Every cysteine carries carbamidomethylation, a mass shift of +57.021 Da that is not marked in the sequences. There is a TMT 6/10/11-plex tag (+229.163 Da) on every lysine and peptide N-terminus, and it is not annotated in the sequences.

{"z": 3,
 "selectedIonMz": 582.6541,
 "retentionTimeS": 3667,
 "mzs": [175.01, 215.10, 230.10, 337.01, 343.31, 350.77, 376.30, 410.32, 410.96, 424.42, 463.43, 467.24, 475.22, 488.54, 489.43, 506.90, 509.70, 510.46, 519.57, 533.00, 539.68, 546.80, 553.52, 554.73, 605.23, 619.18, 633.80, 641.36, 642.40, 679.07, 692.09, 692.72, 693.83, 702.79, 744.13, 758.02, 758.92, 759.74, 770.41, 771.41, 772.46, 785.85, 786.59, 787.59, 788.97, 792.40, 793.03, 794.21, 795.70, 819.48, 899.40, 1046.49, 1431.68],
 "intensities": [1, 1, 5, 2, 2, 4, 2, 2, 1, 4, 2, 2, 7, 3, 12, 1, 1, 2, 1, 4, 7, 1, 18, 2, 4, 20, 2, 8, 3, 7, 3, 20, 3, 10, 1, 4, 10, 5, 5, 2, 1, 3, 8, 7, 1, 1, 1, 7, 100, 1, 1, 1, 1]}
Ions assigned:
641.36: y5
770.41: y6 +E
899.40: y7 +E
1046.49: y8 +F
702.79: y9 2+ +K
343.31: b1 +L
350.77: b2 2+ +K
424.42: b3 2+ +F
553.52: b5 2+ +EE
619.18: b6 2+ +M
692.72: b7 2+ +F
758.02: b8 2+ +M
786.59: b9 2+ +G
642.40: y5 M+1
771.41: y6 M+1
Peptide candidates:
1. LKFEEMFMGR (near certain, 99%)
Mods: only the fixed ones
Formula: C74[13C]8H130N16[15N]2O19S2
Theoretical neutral mass: 1744.9410 Da
Error: -0.3 ppm
Bonds covered: 9 of 9
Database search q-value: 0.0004
Protein match: Acyl-coenzyme A dehydrogenase (PCAL00307_LOCUS9103, A0A7S3ZTP2)
Residues: 562-571
Neutral mass: 1744.940 Da

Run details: The sample was sourced from Pelagomonas calceolata. Experimental condition: strain: CCMP1756; material: cells; medium: Aquil synthetic seawater; mixed conditions: iron replete, deplete and resupply at high and low light, day and night, plus pooled reference; fraction: 9. The protease used was trypsin. The measurements used LTQ Orbitrap Velos as the mass spectrometer and CID for fragmentation. Fragment masses are of low resolution, good to about 0.5 m/z.